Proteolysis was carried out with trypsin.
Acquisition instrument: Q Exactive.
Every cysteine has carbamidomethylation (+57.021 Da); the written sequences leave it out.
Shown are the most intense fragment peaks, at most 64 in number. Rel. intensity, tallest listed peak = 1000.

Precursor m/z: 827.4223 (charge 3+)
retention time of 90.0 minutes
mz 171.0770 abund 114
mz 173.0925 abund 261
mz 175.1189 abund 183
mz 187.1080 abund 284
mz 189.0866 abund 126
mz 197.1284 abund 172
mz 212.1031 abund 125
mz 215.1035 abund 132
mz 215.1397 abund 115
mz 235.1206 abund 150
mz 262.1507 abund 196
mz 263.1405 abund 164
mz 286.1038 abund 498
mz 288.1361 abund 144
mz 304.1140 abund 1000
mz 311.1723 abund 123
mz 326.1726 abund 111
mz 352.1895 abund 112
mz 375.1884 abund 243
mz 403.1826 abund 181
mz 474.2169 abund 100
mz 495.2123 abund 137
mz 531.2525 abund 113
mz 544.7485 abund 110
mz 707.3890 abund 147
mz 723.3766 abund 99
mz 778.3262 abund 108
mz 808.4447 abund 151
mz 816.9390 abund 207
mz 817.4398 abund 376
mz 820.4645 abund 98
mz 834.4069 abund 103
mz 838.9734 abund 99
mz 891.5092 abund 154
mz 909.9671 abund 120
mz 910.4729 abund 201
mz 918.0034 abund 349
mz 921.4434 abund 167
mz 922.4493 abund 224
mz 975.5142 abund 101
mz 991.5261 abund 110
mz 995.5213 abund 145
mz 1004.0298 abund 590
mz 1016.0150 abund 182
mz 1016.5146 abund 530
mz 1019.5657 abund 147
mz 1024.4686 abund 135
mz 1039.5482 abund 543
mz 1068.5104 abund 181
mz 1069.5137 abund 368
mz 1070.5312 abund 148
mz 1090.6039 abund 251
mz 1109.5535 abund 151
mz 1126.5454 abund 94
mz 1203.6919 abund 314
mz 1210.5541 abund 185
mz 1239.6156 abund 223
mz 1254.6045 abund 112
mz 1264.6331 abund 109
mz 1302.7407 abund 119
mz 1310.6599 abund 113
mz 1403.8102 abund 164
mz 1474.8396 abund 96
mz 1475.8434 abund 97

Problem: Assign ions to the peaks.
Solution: 707.3890 y6 | 820.4645 y7 | 891.5092 y8 | 1019.5657 y9 | 1090.6039 y10 | 1203.6919 y11 | 1302.7407 y12 | 1403.8102 y13 | 1474.8396 y14 | 838.9734 y16 2+ | 918.0034 y18 2+ | 975.5142 y19 2+ | 1004.0298 y20 2+ | 1039.5482 y21 2+ | 189.0866 b2 | 304.1140 b3 | 403.1826 b4 | 474.2169 b5 | 995.5213 y20-NH3 2+ | 171.0770 b2-H2O | 286.1038 b3-H2O | 375.1884 a4 | 173.0925 int. TA | 187.1080 int. DV-CO | 215.1035 int. DV | 1475.8434 y14 isotope

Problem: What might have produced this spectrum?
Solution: {"TSDVAGDGTTTATVLAQAIFREGAK": "90%"}

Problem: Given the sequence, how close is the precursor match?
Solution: The calculated m/z comes out at 827.4258, for an error of -4.2 ppm.

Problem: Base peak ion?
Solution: m/z 304.1140, ion b3, the first 3 residues (TSD), charge 1+.